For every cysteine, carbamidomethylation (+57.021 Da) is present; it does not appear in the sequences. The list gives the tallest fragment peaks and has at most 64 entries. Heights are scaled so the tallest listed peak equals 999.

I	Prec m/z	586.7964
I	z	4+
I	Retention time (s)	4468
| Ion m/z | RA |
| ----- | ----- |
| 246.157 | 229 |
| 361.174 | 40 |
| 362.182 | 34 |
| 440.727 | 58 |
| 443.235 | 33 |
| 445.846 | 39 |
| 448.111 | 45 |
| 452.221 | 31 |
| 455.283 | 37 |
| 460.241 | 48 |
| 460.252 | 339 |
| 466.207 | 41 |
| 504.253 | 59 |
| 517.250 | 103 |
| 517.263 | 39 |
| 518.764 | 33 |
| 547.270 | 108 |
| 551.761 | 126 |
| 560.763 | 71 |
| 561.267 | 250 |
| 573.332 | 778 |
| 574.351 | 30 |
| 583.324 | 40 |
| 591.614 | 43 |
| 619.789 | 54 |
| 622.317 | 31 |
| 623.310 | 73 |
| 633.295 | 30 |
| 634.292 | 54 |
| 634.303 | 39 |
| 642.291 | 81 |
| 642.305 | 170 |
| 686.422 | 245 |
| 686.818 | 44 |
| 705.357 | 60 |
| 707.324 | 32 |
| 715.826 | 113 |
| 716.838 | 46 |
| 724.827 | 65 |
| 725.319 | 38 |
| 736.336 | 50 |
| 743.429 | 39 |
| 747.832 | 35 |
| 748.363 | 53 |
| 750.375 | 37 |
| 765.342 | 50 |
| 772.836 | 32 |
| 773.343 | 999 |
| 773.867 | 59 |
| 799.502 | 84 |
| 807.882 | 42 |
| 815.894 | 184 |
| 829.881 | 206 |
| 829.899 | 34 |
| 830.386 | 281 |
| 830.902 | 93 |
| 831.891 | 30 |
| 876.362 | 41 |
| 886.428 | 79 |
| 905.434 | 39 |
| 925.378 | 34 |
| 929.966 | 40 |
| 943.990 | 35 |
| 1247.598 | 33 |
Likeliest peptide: PGSSHRPWQSYFDLILVDAR
Assignment confidence: firm
Chemical formula: C107H158N30O30
Explained intensity: 63%
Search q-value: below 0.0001
From protein: Cytosolic purine 5'-nucleotidase (NT5C2, P49902)
Residues: 272-291
Species: Homo sapiens
Observed mass: 2343.156 Da
Peaks accounted for: 246.16 y2, 455.28 DLIL internal, 460.25 y4, 466.21 b5, 517.25 b9(2+), 551.76 b10-18(2+), 560.76 b10(2+), 573.33 y5, 622.32 b6, 633.30 b11-18(2+), 642.31 b11(2+), 686.42 y6, 707.32 b12-17(2+), 715.83 b12(2+), 773.34 b13(2+), 799.50 y7, 829.88 b14(2+), 830.39 b14(2+) iso1, 886.43 b15(2+), 905.43 b8

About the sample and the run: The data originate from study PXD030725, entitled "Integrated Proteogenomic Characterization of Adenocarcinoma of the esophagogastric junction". Source organism: Homo sapiens. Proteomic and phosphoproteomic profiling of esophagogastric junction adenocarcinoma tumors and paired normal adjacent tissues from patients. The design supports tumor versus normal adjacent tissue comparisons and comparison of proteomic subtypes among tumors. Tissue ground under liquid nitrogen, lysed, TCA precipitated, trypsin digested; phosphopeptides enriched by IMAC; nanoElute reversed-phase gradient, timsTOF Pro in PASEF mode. Sample details: material: esophagogastric junction tissue. Proteins were cut into peptides with trypsin.